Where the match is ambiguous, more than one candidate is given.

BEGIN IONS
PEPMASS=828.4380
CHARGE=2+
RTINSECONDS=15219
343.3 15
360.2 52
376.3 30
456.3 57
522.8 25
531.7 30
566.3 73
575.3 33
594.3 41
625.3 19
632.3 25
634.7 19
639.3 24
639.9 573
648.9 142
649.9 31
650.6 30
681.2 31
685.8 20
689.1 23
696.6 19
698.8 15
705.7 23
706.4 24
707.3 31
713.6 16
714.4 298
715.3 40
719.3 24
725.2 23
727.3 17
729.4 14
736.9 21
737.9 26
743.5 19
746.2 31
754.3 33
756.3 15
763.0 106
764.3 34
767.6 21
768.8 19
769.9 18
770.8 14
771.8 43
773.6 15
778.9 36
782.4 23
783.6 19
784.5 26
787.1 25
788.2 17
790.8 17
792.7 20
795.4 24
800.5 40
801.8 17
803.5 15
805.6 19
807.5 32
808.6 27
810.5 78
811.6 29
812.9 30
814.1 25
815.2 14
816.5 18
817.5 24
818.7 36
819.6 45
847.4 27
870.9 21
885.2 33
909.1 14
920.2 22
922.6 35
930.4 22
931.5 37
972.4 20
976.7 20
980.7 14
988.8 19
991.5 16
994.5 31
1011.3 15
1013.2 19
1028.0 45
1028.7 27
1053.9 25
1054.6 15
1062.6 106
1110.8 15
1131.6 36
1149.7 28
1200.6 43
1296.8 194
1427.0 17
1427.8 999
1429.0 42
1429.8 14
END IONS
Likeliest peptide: (+229.16)-IIPNYTMSFMPI
Assignment confidence: 99%
Runners-up: none found
PTMs: a TMT 6/10/11-plex tag on the N-terminus | Intensity explained: 35% | Cleavages seen: 6 of 11 | From protein: Cytochrome P450 2A2 (Cyp2a2, P15149) | Measured neutral mass: 1654.861 Da | Residues whose order the peaks leave open: I1-I2, P3-T6, P11-I12
What each peak is: 1427.8: b10; 1296.8: b9; 1062.6: b7; 456.3: b2; 360.2: y3; 1200.6: y10; 1429.0: b10 iso1; 594.3: y5; 931.5: b6; 1131.6: b8-H2O; 707.3: y6-H2O; 650.6: b4-NH3; 1149.7: b8

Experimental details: Sample origin: Rattus norvegicus. Experimental condition: strain: Han Wistar (RjHan:WI); time: 12 weeks on diet; diet: CDAA and CSAA animals mixed in one TMT plex. Digestion protease: trypsin. Instrument: Orbitrap Fusion Lumos (fragmentation by CID). Expect fragment mass errors of up to 0.5 m/z.